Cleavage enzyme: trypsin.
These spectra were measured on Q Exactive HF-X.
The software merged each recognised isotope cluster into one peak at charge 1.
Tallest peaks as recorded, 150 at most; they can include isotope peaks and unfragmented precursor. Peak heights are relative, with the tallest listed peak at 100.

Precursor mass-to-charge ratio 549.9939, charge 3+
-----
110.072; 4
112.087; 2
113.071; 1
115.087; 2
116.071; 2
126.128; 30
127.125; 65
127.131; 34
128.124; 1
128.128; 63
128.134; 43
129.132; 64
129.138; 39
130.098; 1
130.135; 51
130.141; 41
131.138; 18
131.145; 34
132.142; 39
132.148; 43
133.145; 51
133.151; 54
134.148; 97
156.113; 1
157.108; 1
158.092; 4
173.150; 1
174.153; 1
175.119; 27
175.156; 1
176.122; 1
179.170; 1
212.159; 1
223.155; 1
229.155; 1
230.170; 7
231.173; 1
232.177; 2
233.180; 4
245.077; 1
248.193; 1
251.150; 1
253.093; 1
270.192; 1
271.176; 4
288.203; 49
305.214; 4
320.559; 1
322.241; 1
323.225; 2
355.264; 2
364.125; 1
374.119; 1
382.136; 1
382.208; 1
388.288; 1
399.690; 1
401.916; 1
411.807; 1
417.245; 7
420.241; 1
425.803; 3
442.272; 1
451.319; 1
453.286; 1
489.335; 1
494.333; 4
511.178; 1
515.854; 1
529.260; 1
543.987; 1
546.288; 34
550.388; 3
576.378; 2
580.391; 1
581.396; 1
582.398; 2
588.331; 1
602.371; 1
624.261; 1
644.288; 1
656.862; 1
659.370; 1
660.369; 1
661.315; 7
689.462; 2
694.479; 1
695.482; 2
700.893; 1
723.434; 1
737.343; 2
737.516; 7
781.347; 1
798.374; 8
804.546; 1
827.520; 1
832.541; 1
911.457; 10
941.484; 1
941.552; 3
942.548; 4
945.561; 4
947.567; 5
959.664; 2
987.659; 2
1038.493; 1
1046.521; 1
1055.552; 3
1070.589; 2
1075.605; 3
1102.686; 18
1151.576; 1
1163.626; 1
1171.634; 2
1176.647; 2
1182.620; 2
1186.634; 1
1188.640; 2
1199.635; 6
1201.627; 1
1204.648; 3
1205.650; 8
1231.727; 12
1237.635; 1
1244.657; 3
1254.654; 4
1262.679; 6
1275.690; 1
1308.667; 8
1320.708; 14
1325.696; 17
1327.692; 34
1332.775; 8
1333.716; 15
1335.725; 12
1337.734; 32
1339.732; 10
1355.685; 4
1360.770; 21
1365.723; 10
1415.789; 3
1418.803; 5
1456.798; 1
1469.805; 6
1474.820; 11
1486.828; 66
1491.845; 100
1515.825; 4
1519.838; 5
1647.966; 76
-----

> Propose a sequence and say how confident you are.
[+304.2071]-K[+304.2071]LHDEEIR (prob. 0.90); alternatively [+304.2071]-K[+304.2071]IHDEELR (prob. 0.10)

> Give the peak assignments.
110.072,H immonium
112.087,R-NH3 immonium
126.128,reporter
127.125,reporter
127.131,reporter
128.124,reporter
128.128,reporter
128.134,reporter
129.132,reporter
129.138,reporter
130.135,reporter
130.141,reporter
131.138,reporter
131.145,reporter
132.142,reporter
132.148,reporter
133.145,reporter
133.151,reporter
134.148,reporter
157.108,y(1)-H2O
158.092,y(1)-NH3
175.119,y(1)
176.122,y(1) isotope
270.192,y(2)-H2O
271.176,y(2)-NH3
288.203,y(2)
305.214,tag ion
364.125,int HDE-H2O
374.119,int DEE
382.136,int HDE
399.690,y(6) 2+
417.245,y(3)
425.803,b(2) 2+
494.333,b(3) 2+
511.178,int HDEE
529.260,y(4)-NH3
543.987,p-H2O 3+
546.288,y(4)
644.288,y(5)-NH3
661.315,y(5)
737.516,b(1)
781.347,y(6)-NH3
798.374,y(6)
911.457,y(7)
959.664,a(3)
987.659,b(3)
1102.686,b(4)
1231.727,b(5)
1332.775,a(6)
1360.770,b(6)
1647.966,p

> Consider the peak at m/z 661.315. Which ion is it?
The signal at m/z 661.315 is annotated y(5): the last 5 residues (DEEIR), charge 1+.